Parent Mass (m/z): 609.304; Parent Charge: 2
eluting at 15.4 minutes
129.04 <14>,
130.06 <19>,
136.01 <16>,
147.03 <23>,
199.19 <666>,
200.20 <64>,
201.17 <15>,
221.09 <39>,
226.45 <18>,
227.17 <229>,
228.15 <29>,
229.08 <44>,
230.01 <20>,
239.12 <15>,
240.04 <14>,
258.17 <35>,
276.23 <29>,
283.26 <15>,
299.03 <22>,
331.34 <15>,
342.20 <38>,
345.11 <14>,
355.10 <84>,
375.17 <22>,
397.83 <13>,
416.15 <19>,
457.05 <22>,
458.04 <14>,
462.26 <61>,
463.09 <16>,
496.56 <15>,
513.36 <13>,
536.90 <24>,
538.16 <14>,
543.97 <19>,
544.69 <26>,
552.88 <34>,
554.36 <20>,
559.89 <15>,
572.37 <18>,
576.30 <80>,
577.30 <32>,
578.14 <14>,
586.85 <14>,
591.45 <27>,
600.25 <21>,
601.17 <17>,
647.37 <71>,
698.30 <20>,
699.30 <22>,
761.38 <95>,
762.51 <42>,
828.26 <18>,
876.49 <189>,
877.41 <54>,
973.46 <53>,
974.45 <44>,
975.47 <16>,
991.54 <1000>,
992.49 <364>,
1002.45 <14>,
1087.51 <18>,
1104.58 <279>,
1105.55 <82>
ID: ILDDNANSVEK
Reliability: high, 99%
Runners-up: none close
Mods: none
Formula: C50H84N14O21
Calculated monoisotopic mass: 1216.5935 Da
Explained intensity: 80%
Protein's organism: Ruminiclostridium cellulolyticum
Precursor neutral mass: 1216.593 Da
Residues the ladder does not order: none
Marked peaks: 991.54 -> y9; 199.19 -> a2; 992.49 -> y9 iso1; 1104.58 -> y10; 227.17 -> b2; 876.49 -> y8; 761.38 -> y7; 1105.55 -> y10 iso1; 576.30 -> y5; 647.37 -> y6; 462.26 -> y4; 877.41 -> y8 iso1; 973.46 -> y9-H2O; 762.51 -> y7 iso1; 342.20 -> b3; 258.17 -> y2-H2O; 552.88 -> y10 2+; 577.30 -> y5 iso1; 276.23 -> y2; 147.03 -> y1; 375.17 -> y3; 600.25 -> precursor-H2O 2+; 554.36 -> b5-NH3; 463.09 -> y4 iso1

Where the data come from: The sample: organism: Ruminiclostridium cellulolyticum + Desulfovibrio vulgaris + Methanospirillum hungatei + Methanosaeta concilii; strain: H10 + Hildenborough + JF-1 + GP6; material: cells (quad-culture cell pellet); medium: modified VM medium with 10 g/L cellulose. The proteins were cleaved with trypsin. Measured on LTQ Orbitrap Elite (HCD). The fragment scans are low resolution (about ±0.5 m/z).